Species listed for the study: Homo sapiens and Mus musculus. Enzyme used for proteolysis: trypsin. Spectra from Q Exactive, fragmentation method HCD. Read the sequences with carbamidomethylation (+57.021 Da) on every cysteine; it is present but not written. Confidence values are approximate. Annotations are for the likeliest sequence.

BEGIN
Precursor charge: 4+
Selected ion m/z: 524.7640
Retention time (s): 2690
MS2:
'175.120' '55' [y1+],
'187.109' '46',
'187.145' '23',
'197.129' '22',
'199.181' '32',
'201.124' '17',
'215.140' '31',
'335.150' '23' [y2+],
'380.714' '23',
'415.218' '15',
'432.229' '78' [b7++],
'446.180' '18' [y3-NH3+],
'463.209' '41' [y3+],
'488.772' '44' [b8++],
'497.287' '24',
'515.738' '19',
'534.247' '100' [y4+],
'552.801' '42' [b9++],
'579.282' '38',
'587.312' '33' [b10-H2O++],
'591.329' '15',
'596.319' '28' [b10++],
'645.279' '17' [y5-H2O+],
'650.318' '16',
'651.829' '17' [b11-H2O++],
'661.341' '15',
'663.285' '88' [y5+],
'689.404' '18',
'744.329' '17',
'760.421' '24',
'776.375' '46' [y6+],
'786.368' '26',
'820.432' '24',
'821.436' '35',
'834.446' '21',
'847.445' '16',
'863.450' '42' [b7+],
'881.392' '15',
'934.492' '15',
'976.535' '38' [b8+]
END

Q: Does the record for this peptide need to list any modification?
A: No, there is none to report.

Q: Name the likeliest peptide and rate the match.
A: LHRVNQDLQSELEAQCR
How sure: 0.99

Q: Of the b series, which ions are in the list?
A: b7, b8, b9 and b10.

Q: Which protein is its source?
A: Myosin phosphatase Rho-interacting protein (Q8C8T6, Mus musculus), residues 698 to 714; it is shared, with other genes numbering 1.

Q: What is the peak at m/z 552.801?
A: The ion b9++ gives the peak at m/z 552.801; it corresponds to the first 9 residues (LHRVNQDLQ), charge 2+.

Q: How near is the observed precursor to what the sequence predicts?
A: The calculated m/z is 524.7630, so the error is +1.9 ppm.